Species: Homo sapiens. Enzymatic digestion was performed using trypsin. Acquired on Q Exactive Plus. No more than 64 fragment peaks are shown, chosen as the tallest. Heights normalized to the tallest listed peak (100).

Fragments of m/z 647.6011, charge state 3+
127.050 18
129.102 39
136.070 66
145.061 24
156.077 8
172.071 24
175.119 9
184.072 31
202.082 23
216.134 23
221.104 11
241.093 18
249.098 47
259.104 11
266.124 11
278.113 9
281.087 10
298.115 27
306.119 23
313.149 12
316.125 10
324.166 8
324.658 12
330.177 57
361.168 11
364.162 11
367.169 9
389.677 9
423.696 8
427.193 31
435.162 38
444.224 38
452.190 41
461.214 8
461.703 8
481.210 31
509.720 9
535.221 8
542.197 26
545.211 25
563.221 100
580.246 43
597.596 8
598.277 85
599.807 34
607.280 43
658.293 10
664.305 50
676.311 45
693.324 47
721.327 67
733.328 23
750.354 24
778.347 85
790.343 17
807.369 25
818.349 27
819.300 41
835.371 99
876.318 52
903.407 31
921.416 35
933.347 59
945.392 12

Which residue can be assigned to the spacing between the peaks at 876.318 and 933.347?
The gap comes to 57.029. The residue that fits is glycine (G), residue mass 57.021.

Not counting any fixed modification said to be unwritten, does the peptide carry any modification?
The answer is yes: phosphorylation on S19.

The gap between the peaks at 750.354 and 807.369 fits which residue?
Observed 57.015, residue mass 57.021, matched to glycine (G).

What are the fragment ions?
y4 = 542.197; y7 = 819.300; y8 = 876.318; y9 = 933.347; b2 = 266.124; b4 = 452.190; b5 = 580.246; b6 = 693.324; b7 = 750.354; b8 = 807.369; b10 = 921.416; b10(2+) = 461.214; y1-18 = 129.102; y2-98 = 216.134; y3-98 = 330.177; y4-98 = 444.224; y5-98 = 607.280; y6-98 = 664.305; y7-98 = 721.327; y7-98(2+) = 361.168; y8-98 = 778.347; y8-98(2+) = 389.677; y9-98 = 835.371; y10-98(2+) = 461.703; b2-17 = 249.098; b3-17 = 306.119; b4-17 = 435.162; b5-17 = 563.221; b6-17 = 676.311; b7-17 = 733.328; b7-17(2+) = 367.169; b8-17 = 790.343; b9-18(2+) = 423.696; b10-18 = 903.407; int(GS-18) = 127.050; int(GS) = 145.061; int(GGG) = 172.071; int(GGS-18) = 184.072; int(GGS) = 202.082; int(GGGS) = 259.104; int(YN) = 278.113

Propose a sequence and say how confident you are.
QHGEQLGGGGSGGGGYNNS(ph)K (almost certain, 99%)